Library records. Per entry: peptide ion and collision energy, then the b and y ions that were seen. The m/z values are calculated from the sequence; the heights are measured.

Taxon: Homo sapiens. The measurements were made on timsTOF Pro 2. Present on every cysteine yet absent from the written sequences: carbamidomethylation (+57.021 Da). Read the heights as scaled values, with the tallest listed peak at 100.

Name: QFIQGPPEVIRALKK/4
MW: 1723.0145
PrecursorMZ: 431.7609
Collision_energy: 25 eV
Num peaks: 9
389.218 4 b3
414.295 72 y7²⁺
527.343 100 y9²⁺
574.298 41 b5
604.380 50 y11²⁺
728.514 30 y6
827.583 34 y7
956.625 21 y8
1053.678 14 y9

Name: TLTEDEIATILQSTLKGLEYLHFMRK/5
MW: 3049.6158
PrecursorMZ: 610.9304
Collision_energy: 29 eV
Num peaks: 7
215.139 96 b2
560.256 59 b5
562.289 100 y8²⁺
689.299 52 b6
767.932 73 y12²⁺
818.456 63 y13²⁺
982.543 29 y16²⁺

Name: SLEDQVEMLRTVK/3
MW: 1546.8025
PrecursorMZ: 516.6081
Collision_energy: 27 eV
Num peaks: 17
330.166 15 b3
347.229 17 y3
374.231 17 y6²⁺
438.752 14 y7²⁺
488.286 15 y8²⁺
503.330 11 y4
552.316 20 y9²⁺
609.829 17 y10²⁺
616.414 14 y5
672.320 7 b6
674.350 100 y11²⁺
730.893 12 y12²⁺
747.455 10 y6
876.497 2 y7
932.403 9 b8
975.566 7 y8
1201.588 6 b10

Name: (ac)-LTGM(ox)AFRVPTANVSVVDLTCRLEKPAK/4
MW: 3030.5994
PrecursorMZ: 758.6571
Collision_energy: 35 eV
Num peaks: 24
315.203 46 y3
443.298 46 y4
551.805 72 y9²⁺
608.348 62 y10²⁺
659.335 31 b12²⁺
665.861 66 y11²⁺
685.424 32 y6
708.869 64 b13²⁺
715.395 58 y12²⁺
764.929 92 y13²⁺
808.445 84 y14²⁺
835.413 38 b7
857.980 100 y15²⁺
915.001 49 y16²⁺
950.520 76 y17²⁺
965.509 50 b18²⁺
1001.044 92 y18²⁺
1001.556 48 y8
1031.534 51 b9
1049.570 80 y19²⁺
1102.604 49 y9
1317.662 32 b12
1330.715 37 y11
1416.730 17 b13

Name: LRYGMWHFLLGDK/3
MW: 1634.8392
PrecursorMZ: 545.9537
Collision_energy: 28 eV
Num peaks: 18
319.161 29 y3
404.202 90 b6²⁺
415.232 92 y7²⁺
432.245 77 y4
472.732 100 b7²⁺
490.277 79 b4
508.272 55 y8²⁺
545.329 63 y5
546.266 73 b8²⁺
602.808 45 b9²⁺
621.318 51 b5
683.834 76 y11²⁺
687.861 21 b11²⁺
692.398 98 y6
745.374 63 b12²⁺
807.397 43 b6
829.457 45 y7
1091.524 67 b8

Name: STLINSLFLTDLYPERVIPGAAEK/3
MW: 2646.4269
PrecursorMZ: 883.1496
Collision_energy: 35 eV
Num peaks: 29
302.171 26 b3
415.255 95 b4
529.298 61 b5
572.304 38 y6
583.830 68 y11²⁺
616.330 89 b6
665.362 42 y12²⁺
721.904 24 y13²⁺
729.414 38 b7
779.417 27 y14²⁺
784.456 4 y8
829.941 72 y15²⁺
876.483 23 b8
886.483 50 y16²⁺
960.017 78 y17²⁺
989.567 3 b9
1016.559 24 y18²⁺
1038.572 18 b18²⁺
1060.075 31 y19²⁺
1087.099 41 b19²⁺
1090.614 16 b10
1115.609 14 b20²⁺
1117.097 100 y20²⁺
1166.653 24 y11
1173.639 67 y21²⁺
1205.641 10 b11
1230.181 3 y22²⁺
1329.716 18 y12
1481.789 15 b13

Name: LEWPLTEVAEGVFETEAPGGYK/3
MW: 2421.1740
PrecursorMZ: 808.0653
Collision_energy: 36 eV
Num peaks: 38
243.134 60 b2
310.176 24 y2
367.198 58 y3
411.703 18 y8²⁺
424.219 25 y4
429.213 95 b3
476.225 38 y9²⁺
521.272 100 y5
526.266 37 b4
549.759 26 y10²⁺
592.309 96 y6
599.293 29 y11²⁺
627.804 45 y12²⁺
639.350 32 b5
692.325 39 y13²⁺
721.352 59 y7
740.398 42 b6
777.378 30 y15²⁺
822.399 100 y8
841.899 29 y16²⁺
869.440 21 b7
948.965 24 y18²⁺
951.442 63 y9
968.509 22 b8
997.491 28 y19²⁺
1039.546 27 b9
1090.531 38 y20²⁺
1098.510 63 y10
1155.052 24 y21²⁺
1168.589 29 b10
1197.579 12 y11
1225.610 16 b11
1254.600 22 y12
1324.678 50 b12
1383.643 16 y13
1454.680 8 y14
1471.747 16 b13
1553.748 19 y15

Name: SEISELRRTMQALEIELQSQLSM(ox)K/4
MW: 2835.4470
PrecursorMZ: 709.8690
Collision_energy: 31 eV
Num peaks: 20
355.181 47 y6²⁺
381.180 48 y3
475.752 39 y8²⁺
494.264 56 y4
622.323 45 y5
666.340 38 b11²⁺
709.355 76 y6
758.401 55 b13²⁺
817.427 26 y14²⁺
822.922 45 b14²⁺
837.413 18 y7
879.464 35 b15²⁺
933.471 20 y16²⁺
943.986 100 b16²⁺
950.498 68 y8
971.527 38 b8
1000.528 40 b17²⁺
1064.557 59 b18²⁺
1079.540 25 y9
1108.073 28 b19²⁺

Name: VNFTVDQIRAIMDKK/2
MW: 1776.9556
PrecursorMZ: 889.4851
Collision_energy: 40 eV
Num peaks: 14
275.208 100 y2
361.187 28 b3
390.235 5 y3
462.235 72 b4
521.275 53 y4
561.303 58 b5
676.330 26 b6
705.396 46 y6
974.582 19 y8
1102.640 25 y9
1316.735 19 y11
1388.735 27 b12
1503.762 65 b13
1564.852 30 y13

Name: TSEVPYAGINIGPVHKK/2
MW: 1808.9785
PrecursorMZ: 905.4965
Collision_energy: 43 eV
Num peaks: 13
318.130 88 b3
412.267 39 y3
417.198 38 b4
665.409 48 y6
677.314 16 b6
748.351 61 b7
778.493 53 y7
892.536 48 y8
918.457 100 b9
1062.642 48 y10
1145.584 47 b11
1296.742 29 y12
1393.795 34 y13